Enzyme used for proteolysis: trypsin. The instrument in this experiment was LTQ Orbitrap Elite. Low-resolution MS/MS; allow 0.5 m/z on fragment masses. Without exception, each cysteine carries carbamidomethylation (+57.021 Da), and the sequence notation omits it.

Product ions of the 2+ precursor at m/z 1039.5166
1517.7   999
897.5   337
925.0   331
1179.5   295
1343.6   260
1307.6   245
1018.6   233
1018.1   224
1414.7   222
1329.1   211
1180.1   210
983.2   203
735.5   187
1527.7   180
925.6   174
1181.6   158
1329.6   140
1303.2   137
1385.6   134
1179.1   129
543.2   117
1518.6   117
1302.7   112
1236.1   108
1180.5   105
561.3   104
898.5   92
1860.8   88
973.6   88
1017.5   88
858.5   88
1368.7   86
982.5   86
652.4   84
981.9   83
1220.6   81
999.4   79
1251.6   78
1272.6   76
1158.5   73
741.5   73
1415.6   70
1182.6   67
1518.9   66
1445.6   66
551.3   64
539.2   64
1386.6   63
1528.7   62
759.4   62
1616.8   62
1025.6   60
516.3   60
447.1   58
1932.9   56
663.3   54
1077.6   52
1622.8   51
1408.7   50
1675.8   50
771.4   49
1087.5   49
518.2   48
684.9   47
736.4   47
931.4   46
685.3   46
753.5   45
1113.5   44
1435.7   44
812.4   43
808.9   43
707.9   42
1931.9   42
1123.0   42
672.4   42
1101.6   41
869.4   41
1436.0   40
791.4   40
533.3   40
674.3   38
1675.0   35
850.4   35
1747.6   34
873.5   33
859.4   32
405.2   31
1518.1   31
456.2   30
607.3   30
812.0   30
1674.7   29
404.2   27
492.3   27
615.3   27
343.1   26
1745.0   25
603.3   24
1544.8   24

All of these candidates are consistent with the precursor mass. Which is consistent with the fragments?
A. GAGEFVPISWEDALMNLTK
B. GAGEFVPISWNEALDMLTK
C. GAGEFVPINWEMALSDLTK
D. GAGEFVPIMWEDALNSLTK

The answer is B. The b and y ions that match come to 11 for A, 15 for B, 8 for C and 8 for D.

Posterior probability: 0.99
Fragment annotation:
492.3,y4
607.3,y5
791.4,y7
1220.6,y10
1307.6,y11
1517.7,y13
759.4,y13 2+
1616.8,y14
808.9,y14 2+
561.3,b6
771.4,b8
858.5,b9
1158.5,b11
1017.5,y9-NH3
1932.9,y17-NH3
543.2,b6-H2O
753.5,b8-H2O
533.3,a6
859.4,b9 isotope